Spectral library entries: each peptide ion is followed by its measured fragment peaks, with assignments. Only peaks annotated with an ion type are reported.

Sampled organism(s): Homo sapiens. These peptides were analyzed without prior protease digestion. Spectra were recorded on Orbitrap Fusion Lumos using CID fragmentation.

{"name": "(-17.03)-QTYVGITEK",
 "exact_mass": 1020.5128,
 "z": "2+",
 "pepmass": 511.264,
 "peak_mz": [377.20, 447.22, 475.22, 532.24, 547.31, 617.33, 645.32, 646.38, 857.40],
 "y": [49, 21, 76, 8, 100, 7, 34, 3, 2],
 "annotation": ["y3", "a4", "b4", "b5", "y5", "a6", "b6", "y6", "b8-H2O"]}
Probability: 95%

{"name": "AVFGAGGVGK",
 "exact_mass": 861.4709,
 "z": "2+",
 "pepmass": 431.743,
 "peak_mz": [143.12, 171.11, 204.13, 318.18, 346.69, 360.22, 375.20, 417.25, 446.24, 488.28, 545.30, 659.35, 692.37, 716.37],
 "y": [18, 16, 3, 8, 49, 2, 3, 9, 6, 5, 22, 5, 100, 1],
 "annotation": ["a2", "b2", "y2", "b3", "y8^2", "y4", "b4", "y5", "b5", "y6", "y7", "b8", "y8", "b9"]}
Probability: 98%

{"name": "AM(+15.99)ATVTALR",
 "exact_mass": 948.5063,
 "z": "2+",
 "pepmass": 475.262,
 "peak_mz": [175.12, 219.08, 290.12, 359.24, 391.16, 439.74, 443.26, 460.29, 490.23, 559.36, 573.27, 660.40, 713.43, 731.44],
 "y": [5, 18, 14, 7, 6, 6, 30, 42, 5, 18, 5, 31, 17, 100],
 "annotation": ["y1", "b2", "b3", "y3", "b4", "y8^2", "y4-NH3", "y4", "b5", "y5", "b6-H2O", "y6", "y7-H2O", "y7"]}
Probability: 99%